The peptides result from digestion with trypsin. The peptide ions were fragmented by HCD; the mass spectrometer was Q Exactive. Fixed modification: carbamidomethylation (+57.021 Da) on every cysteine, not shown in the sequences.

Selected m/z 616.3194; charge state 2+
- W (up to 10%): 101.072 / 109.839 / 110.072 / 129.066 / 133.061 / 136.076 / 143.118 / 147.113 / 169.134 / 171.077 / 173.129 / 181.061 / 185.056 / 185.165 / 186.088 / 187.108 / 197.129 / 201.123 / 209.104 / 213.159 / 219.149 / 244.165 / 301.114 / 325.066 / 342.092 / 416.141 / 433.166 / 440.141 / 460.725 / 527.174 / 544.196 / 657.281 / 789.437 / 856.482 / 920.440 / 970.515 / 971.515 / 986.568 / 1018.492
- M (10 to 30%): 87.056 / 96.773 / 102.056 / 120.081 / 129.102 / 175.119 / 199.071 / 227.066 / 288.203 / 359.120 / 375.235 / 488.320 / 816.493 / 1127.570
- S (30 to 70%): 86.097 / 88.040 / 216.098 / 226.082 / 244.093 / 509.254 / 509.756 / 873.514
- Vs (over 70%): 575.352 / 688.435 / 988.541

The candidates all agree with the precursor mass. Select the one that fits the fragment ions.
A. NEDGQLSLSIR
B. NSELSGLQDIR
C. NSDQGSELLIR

Option: A; peptide: NEDGQLSLSIR.

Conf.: 0.99
Peak identities: 86.097 is Imm-L/I; 87.056 is a1+; 88.040 is Imm-D; 101.072 is Imm-Q; 102.056 is Imm-E; 173.129 is internal LS-CO; 175.119 is y1+; 186.088 is internal GQ; 201.123 is internal LS; 216.098 is a2+; 226.082 is b2-H2O+; 227.066 is b2-NH3+; 244.093 is b2+; 288.203 is y2+; 301.114 is internal DGQ; 342.092 is b3-NH3+; 359.120 is b3+; 375.235 is y3+; 416.141 is b4+; 488.320 is y4+; 527.174 is b5-NH3+; 544.196 is b5+; 575.352 is y5+; 657.281 is b6+; 688.435 is y6+; 816.493 is y7+; 856.482 is y8-NH3+; 873.514 is y8+; 971.515 is y9-NH3+; 988.541 is y9+